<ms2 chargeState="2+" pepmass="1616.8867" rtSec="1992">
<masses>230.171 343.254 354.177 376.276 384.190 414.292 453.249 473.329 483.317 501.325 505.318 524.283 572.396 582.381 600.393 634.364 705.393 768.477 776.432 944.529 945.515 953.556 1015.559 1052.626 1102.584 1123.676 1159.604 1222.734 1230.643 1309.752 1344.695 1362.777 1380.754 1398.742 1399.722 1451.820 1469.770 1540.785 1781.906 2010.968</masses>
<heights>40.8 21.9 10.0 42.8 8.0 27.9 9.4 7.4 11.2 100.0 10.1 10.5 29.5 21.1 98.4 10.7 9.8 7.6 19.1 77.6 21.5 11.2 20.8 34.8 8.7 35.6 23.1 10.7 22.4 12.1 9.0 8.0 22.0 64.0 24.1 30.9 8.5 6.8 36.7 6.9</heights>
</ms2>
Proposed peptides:
* (tmt)-LASVPAGGAVAVSAAPGSAAPAAGSAPAAAEEK(tmt) (0.99)
Modified residues: a TMT 6/10/11-plex tag on the N-terminus and a TMT 6/10/11-plex tag on K33
Molecular formula: C135[13C]8H236N36[15N]2O46
Calculated monoisotopic mass: 3231.7505 Da
Explained intensity: 90%
Backbone bonds with an ion: 23 of 32
Source protein: Large ribosomal subunit protein P2 (RPLP2, P05387)
Location: 62-94
Protein's organism: Homo sapiens
Assignments: y1 at 376.276; y2 at 505.318; y3 at 634.364; y4 at 705.393; y5 at 776.432; y7 at 944.529; y8 at 1015.559; y9 at 1102.584; y10 at 1159.604; y11 at 1230.643; y13 at 1398.742; y14 at 1469.770; y18 at 1781.906; b1 at 343.254; b2 at 414.292; b3 at 501.325; b4 at 600.393; b6 at 768.477; b9 at 953.556; b10 at 1052.626; b11 at 1123.676; b12 at 1222.734; b13 at 1309.752; b15 at 1451.820; y13-18 at 1380.754; b3-18 at 483.317; b4-18 at 582.381; b14-18 at 1362.777; a3 at 473.329; a4 at 572.396; int PAGGA at 354.177; cleaved tag at 230.171

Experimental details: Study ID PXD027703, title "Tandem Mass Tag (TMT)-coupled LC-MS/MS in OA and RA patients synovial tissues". Sample origin: Homo sapiens. Conditions of this sample: run type: fraction series; material: synovial tissue; mixed groups: rheumatoid arthritis pools and osteoarthritis pools; extract: high pH reversed-phase peptide fraction. Enzyme used for proteolysis: trypsin. Run on Q Exactive, fragmented with HCD.